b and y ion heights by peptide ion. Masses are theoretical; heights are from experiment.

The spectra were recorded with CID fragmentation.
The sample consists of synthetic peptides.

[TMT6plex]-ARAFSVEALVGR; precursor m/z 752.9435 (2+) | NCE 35
301.207 11 b1
331.209 11 y3
415.740 21 y8(2+)
431.261 11 b6(2+)
444.293 11 y4
457.308 11 b2
489.274 26 y9(2+)
495.782 11 b7(2+)
515.330 84 y5
531.301 42 b8(2+)
587.843 74 b9(2+)
602.844 5 y11(2+)
637.377 47 b10(2+)
644.373 16 y6
665.888 26 b11(2+)
675.414 53 b4
743.441 100 y7
762.446 53 b5
830.473 11 y8
977.541 16 y9
990.557 79 b7
1048.579 32 y10
1061.594 21 b8
1174.678 37 b9
1273.747 16 b10
1330.768 37 b11

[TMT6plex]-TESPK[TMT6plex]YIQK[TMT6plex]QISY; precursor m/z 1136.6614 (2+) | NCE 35
460.260 9 b2
547.292 8 b3
703.408 2 b8(2+)
814.992 1 y9(2+)
863.519 19 y10(2+)
867.514 18 y5
882.037 30 b9(2+)
907.035 24 y11(2+)
946.066 100 b10(2+)
971.556 8 y12(2+)
995.572 14 y6
1001.603 19 b5
1002.608 67 b11(2+)
1046.125 37 b12(2+)
1108.656 8 y7
1164.667 12 b6
1271.720 8 y8
1277.751 11 b7
1405.809 11 b8
1628.978 1 y9
1726.030 11 y10
1813.062 9 y11
1942.105 2 y12

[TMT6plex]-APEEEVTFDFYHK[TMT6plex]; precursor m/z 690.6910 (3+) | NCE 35
257.171 25 y2(2+)
301.207 17 b1
338.703 13 y3(2+)
376.276 87 y1
412.237 26 y4(2+)
469.750 15 y5(2+)
513.335 100 y2
527.303 8 b3
543.284 21 y6(2+)
593.808 19 y7(2+)
643.343 32 y8(2+)
656.345 32 b4
676.398 79 y3
707.864 3 y9(2+)
772.385 10 y10(2+)
785.388 46 b5
823.466 18 y4
836.906 6 y11(2+)
847.899 36 b12(2+)
884.456 54 b6
885.433 64 y12(2+)
938.493 21 y5
985.504 21 b7
1085.562 7 y6
1132.572 6 b8
1186.609 7 y7
1247.599 28 b9
1285.678 1 y8
1394.668 7 b10
1557.731 9 b11

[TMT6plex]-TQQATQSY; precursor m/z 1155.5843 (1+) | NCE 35
331.218 2 b1
459.276 16 b2
569.257 2 y5
587.335 43 b3
658.372 49 b4
697.315 2 y6
759.420 47 b5
825.374 3 y7
887.478 100 b6
974.510 73 b7

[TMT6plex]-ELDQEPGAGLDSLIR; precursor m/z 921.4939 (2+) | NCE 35
359.213 14 b1
401.287 1 y3
472.297 12 b2
488.319 54 y4
499.785 2 y10(2+)
587.324 100 b3
603.346 5 y5
628.336 2 y12(2+)
685.849 3 y13(2+)
715.382 22 b4
716.430 7 y6
742.391 2 y14(2+)
773.452 8 y7
844.489 93 y8
901.510 7 y9
941.478 2 b6
998.563 96 y10
1069.536 10 b8
1126.558 5 b9
1127.605 10 y11
1239.642 23 b10
1255.664 36 y12
1354.669 42 b11
1370.691 12 y13
1441.701 2 b12
1483.775 12 y14
1554.785 5 b13
1667.869 11 b14

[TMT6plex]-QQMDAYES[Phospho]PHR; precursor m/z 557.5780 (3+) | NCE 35
175.119 18 y1
205.119 5 y3(2+)
288.618 13 y4(2+)
312.178 9 y2
353.139 4 y5(2+)
358.229 22 b1
409.231 27 y3
434.671 18 y6(2+)
470.190 31 y7(2+)
486.287 87 b2
527.703 32 y8(2+)
576.229 20 y4
593.223 3 y9(2+)
617.328 16 b3
657.253 11 y10(2+)
705.272 27 y5
732.355 58 b4
748.808 29 b10(2+)
803.392 100 b5
868.335 16 y6
939.372 14 y7
966.455 16 b6
1054.399 5 y8
1095.498 4 b7

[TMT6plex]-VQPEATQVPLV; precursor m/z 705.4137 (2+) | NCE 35
328.223 48 y3
329.239 8 b1
427.292 5 y4
457.297 2 b2
555.350 1 y5
656.398 4 y6
683.393 3 b4
754.430 2 b5
855.477 2 b6
953.530 2 y9
983.536 7 b7
1081.589 5 y10
1082.604 100 b8

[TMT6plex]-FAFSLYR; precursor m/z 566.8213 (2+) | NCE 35
175.119 24 y1
338.182 7 y2
343.187 3 y5(2+)
377.239 26 b1
378.706 4 y6(2+)
448.276 26 b2
451.266 9 y3
538.298 24 y4
595.344 22 b3
682.376 54 b4
685.367 26 y5
756.404 53 y6
795.460 100 b5
958.524 55 b6

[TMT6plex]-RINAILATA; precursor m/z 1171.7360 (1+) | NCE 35
386.271 21 b1
499.355 11 b2
613.398 24 b3
684.435 29 b4
797.519 32 b5
910.604 45 b6
981.641 55 b7
1082.688 100 b8

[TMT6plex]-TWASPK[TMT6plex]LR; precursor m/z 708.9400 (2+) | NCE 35
288.203 3 y2
331.218 53 b1
371.760 6 y4(2+)
415.276 6 y5(2+)
450.795 2 y6(2+)
517.297 48 b2
543.835 34 y7(2+)
565.342 19 b6(2+)
588.334 51 b3
621.884 48 b7(2+)
645.461 34 y3
675.366 57 b4
742.514 69 y4
829.546 78 y5
900.583 67 y6
1086.662 100 y7
1129.677 11 b6
1242.761 53 b7

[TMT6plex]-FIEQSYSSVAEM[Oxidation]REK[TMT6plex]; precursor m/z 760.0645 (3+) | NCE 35
331.213 11 y3(2+)
376.276 60 y1
377.239 68 b1
404.731 53 y4(2+)
490.323 57 b2
504.771 13 y6(2+)
505.318 45 y2
554.305 6 y7(2+)
597.821 4 y8(2+)
619.365 62 b3
641.337 11 y9(2+)
661.419 9 y3
722.869 49 y10(2+)
747.424 32 b4
808.455 15 y4
830.414 57 y12(2+)
834.456 32 b5
887.438 17 b13(2+)
894.935 32 y13(2+)
937.497 9 y5
951.959 100 b14(2+)
997.519 19 b6
1008.535 9 y6
1084.551 9 b7
1171.583 11 b8
1270.652 6 b9
1281.667 4 y9
1341.689 6 b10
1470.731 40 b11

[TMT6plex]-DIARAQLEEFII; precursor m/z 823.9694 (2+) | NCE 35
345.197 6 b1
442.761 2 b6(2+)
458.281 2 b2
499.303 3 b7(2+)
529.318 2 b3
563.825 18 b8(2+)
628.346 74 b9(2+)
685.419 3 b4
701.880 100 b10(2+)
756.457 1 b5
758.422 98 b11(2+)
884.515 3 b6
997.599 3 b7
1118.620 1 y9
1126.642 4 b8
1189.658 2 y10
1255.684 8 b9
1302.742 6 y11
1402.753 9 b10

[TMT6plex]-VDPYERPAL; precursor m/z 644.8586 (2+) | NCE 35
300.192 3 y3
329.239 6 b1
444.266 93 b2
456.293 6 y4
480.743 2 y8(2+)
495.266 17 b6(2+)
541.318 1 b3
543.793 2 b7(2+)
579.311 10 b8(2+)
585.336 1 y5
704.382 3 b4
833.424 7 b5
845.452 100 y7
960.479 6 y8